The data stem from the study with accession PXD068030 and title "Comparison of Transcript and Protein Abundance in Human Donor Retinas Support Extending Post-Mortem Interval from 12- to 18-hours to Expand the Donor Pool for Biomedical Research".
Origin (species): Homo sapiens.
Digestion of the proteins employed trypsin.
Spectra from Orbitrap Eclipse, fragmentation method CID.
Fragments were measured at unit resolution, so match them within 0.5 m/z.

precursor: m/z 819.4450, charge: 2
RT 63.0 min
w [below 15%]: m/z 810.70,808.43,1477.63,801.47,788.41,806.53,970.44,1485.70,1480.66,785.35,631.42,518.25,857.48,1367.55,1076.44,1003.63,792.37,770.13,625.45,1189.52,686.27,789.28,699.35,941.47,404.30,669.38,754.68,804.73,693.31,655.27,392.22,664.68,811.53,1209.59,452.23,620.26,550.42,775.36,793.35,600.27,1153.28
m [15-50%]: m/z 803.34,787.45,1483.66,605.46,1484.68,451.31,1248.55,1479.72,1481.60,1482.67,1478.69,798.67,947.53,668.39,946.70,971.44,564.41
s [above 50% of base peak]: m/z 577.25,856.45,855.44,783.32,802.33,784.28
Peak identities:
- y(6)+, 655.27
- y(8)+ +SL, 855.44
- y(9)+ +N[+0.9840], 970.44
- y(10)++ +E, 550.42
- b(1)+ +[+304.2071]-S, 392.22
- b(3)+ +FE, 668.39
- b(4)+ +N[+0.9840], 783.32
- precursor-H2O++, 810.70
- b(3)+ 13C, 669.38
Putative peptide: [+304.2071]-SFEN[+0.9840]SLGINVPR (low, 45%)